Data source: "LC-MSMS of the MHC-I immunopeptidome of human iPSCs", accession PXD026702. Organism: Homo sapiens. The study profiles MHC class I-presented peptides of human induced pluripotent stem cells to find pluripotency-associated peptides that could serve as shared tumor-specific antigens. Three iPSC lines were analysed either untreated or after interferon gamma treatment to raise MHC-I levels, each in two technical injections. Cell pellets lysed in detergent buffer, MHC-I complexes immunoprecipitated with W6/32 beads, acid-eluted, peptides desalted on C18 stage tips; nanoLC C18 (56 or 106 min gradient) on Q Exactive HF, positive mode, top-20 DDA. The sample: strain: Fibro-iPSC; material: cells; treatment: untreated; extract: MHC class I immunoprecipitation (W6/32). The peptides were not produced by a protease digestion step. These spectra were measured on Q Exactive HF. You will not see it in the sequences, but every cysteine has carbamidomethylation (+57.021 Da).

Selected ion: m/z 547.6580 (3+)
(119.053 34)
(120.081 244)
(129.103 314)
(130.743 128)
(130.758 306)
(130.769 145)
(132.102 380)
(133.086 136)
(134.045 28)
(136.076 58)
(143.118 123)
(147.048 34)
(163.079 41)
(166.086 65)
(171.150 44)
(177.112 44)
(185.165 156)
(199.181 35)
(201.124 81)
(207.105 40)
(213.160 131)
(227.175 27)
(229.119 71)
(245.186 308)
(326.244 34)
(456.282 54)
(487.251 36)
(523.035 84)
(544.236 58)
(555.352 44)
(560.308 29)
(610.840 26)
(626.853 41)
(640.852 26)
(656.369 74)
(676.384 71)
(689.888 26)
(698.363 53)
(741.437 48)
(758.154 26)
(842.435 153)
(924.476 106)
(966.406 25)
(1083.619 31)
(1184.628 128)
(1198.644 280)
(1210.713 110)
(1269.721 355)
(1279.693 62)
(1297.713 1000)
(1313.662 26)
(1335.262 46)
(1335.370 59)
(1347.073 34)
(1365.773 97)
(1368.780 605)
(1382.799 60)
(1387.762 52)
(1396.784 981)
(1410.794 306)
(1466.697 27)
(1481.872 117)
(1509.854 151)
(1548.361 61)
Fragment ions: y1 +L at 132.102, y2 +L at 245.186, b5 at 544.236, b8 +KAV at 842.435, b11 +KDL at 1198.644, b12 +V at 1297.713, b13 +V at 1396.784, b14 +L at 1509.854, y2-H2O at 227.175, y3-H2O at 326.244, b12-H2O at 1279.693, b12-NH3++ at 640.852, b13-H2O++ at 689.888, a12 at 1269.721, a13 at 1368.780, a14 at 1481.872, internal-VKDL at 456.282
Best match: ADKNDKAVKDLVVLL (0.90)
Calculated mass: 1639.9509 Da
Precursor mass error: +0.8 ppm
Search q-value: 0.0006
Observed mass: 1639.952 Da
Order not fixed by the main ion series: A1-D5, K6-V8, K9-L11